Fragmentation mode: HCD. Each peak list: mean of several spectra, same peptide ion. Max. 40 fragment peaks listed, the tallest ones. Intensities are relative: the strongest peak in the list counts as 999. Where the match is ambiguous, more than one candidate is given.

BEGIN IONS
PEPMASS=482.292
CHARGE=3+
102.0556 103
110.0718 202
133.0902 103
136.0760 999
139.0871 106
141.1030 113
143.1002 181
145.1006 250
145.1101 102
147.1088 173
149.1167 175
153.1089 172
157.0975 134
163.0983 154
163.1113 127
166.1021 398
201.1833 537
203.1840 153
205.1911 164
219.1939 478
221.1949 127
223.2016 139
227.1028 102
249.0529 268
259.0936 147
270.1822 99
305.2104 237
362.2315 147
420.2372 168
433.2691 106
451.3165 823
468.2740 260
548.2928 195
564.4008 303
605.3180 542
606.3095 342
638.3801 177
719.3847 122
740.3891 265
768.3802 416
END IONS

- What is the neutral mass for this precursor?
  The calculation (m/z − 1.00728) × 3 returns 1443.854 Da.

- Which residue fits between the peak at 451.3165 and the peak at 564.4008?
  Between the peaks lies a gap of 113.0843, matching leucine or isoleucine (L/I), for which the residue mass is 113.0841.

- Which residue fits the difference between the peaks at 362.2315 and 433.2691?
  For a gap of 71.0376, the match is alanine (A), with residue mass 71.0371.

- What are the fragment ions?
  451.3165 y1; 564.4008 y2; 362.2315 b1; 433.2691 b2; 548.2928 b3; 605.3180 b4; 768.3802 b5; 740.3891 a5; 136.0760 Y immonium; 305.2104 intact tag

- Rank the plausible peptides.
  [+304.2054]-GADGYLLK[+304.2054] 99%

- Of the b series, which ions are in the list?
  b1, b2, b3, b4 and b5.